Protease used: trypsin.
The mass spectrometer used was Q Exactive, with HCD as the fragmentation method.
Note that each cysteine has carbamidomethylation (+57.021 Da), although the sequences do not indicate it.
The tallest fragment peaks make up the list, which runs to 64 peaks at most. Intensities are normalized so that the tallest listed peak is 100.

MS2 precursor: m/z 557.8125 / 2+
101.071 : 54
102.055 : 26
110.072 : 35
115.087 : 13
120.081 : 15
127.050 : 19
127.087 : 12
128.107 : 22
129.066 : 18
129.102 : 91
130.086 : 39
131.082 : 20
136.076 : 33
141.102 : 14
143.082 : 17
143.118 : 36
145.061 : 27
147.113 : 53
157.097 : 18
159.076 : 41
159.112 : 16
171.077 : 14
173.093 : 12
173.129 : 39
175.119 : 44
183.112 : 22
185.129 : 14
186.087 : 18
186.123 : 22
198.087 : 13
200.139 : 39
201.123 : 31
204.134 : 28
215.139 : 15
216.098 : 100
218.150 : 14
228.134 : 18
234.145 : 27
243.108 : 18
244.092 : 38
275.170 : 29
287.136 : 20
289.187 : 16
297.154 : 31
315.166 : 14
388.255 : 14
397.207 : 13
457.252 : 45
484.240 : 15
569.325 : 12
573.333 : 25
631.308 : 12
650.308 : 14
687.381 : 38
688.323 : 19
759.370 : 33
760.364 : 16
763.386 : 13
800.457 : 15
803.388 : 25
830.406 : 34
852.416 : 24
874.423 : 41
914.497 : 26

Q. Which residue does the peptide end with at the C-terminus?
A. K, that is, lysine.

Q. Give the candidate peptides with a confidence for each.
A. VTNLNGQIAGK
ID confidence: high

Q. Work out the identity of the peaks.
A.
imm(Q)	101.07
y1-H2O	129.10
y1-NH3	130.09
y1	147.11
a2	173.13
b2-H2O	183.11
y2-H2O	186.12
b2	201.12
y2	204.13
y3	275.17
b3-H2O	297.15
b3	315.17
y4	388.26
y6	573.33
y7	687.38
y8	800.46
y9	914.50

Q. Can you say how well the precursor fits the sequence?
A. -3.4 ppm, based on a calculated m/z of 557.8144.

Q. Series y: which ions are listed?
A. y1, y2, y3, y4, y6, y7, y8 and y9.

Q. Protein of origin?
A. Superoxide dismutase (D9Q98_003245, A0A9D4YZ89), residues 68 to 78.